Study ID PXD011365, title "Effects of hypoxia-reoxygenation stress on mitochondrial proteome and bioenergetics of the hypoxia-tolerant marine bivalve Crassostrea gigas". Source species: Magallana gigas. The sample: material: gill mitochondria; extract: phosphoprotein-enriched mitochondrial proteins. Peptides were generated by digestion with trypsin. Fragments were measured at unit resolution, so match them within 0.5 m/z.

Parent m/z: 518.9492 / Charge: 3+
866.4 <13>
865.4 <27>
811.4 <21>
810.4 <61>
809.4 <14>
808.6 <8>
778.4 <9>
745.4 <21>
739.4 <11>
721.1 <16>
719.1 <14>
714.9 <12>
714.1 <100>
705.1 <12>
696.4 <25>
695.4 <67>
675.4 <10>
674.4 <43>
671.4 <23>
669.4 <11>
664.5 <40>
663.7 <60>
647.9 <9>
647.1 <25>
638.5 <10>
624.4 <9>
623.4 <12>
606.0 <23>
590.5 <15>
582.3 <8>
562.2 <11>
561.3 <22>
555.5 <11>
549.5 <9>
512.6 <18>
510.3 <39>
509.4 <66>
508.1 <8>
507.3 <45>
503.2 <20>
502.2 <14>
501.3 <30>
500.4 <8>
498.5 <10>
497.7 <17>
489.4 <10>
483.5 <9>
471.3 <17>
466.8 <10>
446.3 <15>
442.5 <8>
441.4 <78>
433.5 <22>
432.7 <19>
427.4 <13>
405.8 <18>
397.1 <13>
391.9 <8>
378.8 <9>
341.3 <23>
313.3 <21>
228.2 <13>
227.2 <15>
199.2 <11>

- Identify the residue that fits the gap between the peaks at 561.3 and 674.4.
  Observed difference: 113.1. Matching residue: leucine or isoleucine (L/I). Residue mass: 113.1.

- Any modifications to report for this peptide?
  No.

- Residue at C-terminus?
  That is arginine (R).

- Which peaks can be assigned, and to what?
  - y4, 446.3
- y5, 561.3
- y6, 674.4
- y7, 745.4
- y10++, 549.5
- y11++, 606.0
- y12++, 663.7
- y13++, 714.1
- b7, 810.4
- b7++, 405.8
- b8++, 441.4
- b10++, 555.5
- y5 13C, 562.2
- y6 13C, 675.4
- b7 13C, 811.4

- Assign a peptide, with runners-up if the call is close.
  KTDISQHALDALSR
Posterior probability: 90%

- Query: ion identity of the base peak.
  That peak, m/z 714.1, is y13++: the last 13 residues (TDISQHALDALSR), charge 2+.

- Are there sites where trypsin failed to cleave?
  1: after K1.

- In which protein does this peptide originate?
  NADPH:adrenodoxin oxidoreductase, mitochondrial (CGI_10019176, K1QKS3), residues 179 to 192.